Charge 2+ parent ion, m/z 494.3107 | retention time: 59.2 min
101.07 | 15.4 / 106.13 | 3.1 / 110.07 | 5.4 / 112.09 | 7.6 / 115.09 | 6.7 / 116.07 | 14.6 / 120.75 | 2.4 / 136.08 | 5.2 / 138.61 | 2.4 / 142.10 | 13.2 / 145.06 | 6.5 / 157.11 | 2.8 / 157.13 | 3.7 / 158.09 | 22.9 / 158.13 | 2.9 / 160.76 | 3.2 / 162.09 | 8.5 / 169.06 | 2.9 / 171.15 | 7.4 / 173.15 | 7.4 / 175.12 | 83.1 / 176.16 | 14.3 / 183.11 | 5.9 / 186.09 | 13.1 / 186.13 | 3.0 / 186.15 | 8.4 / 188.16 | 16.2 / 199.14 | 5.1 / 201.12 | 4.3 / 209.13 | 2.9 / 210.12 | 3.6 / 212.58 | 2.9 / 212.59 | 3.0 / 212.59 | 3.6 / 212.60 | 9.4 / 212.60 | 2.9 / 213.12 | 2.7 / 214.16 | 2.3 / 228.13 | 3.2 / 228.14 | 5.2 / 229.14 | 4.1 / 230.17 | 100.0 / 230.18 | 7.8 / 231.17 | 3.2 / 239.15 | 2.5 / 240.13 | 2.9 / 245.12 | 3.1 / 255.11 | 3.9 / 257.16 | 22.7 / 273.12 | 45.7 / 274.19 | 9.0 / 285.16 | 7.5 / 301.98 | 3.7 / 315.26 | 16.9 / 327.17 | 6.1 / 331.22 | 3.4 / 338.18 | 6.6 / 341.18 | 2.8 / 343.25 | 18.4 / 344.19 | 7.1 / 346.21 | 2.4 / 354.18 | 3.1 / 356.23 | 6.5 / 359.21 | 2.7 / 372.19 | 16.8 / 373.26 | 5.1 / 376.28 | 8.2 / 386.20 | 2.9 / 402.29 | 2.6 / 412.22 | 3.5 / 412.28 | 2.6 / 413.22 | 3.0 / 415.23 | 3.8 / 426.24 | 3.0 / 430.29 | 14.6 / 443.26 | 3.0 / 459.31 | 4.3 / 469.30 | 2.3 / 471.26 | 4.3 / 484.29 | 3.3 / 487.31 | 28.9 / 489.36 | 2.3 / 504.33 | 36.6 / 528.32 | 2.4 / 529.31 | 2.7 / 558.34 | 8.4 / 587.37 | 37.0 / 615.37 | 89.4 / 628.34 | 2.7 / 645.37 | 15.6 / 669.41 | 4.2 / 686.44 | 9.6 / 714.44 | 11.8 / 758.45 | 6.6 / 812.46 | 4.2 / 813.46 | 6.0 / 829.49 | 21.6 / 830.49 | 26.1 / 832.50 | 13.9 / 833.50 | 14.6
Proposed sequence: (+229.16)-ISGQVVR (confidence 99%)
Modified residues: a TMT 6/10/11-plex tag on the N-terminus
Error: -0.7 ppm
Explained intensity: 58%
Backbone bonds with an ion: 6 of 6
Organism: Drosophila melanogaster
Neutral mass: 986.607 Da
Residues the ladder does not order: none
Peak labels: {"y1": 175.12, "y2": 274.19, "y3": 373.26, "y5": 558.34, "y6": 645.37, "b1": 343.25, "b2": 430.29, "b3": 487.31, "b4": 615.37, "b5": 714.44, "y1-18": 157.11, "y1-17": 158.09, "y2-17": 257.16, "y3-17": 356.23, "y4-17": 484.29, "y6-17": 628.34, "b2-18": 412.28, "b3-18": 469.30, "a1": 315.26, "a2": 402.29, "a3": 459.31, "a4": 587.37, "a5": 686.44, "internal-SGQ-18": 255.11, "internal-SGQ": 273.12, "internal-GQV": 285.16, "internal-SGQV": 372.19, "immonium Q": 101.07, "immonium R-17": 112.09, "intact tag": 230.17}

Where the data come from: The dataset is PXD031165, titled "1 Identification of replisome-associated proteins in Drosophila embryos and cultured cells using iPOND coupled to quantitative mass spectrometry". Sample organism: Drosophila melanogaster. Sample details: material: whole embryos; time: 3-5 h after egg laying (post-MZT); extract: iPOND streptavidin pull-down of EdU-labelled nascent chromatin; multiplexed conditions: EdU pulse and thymidine chase replicates. The digestion used trypsin. Fragmentation method: HCD.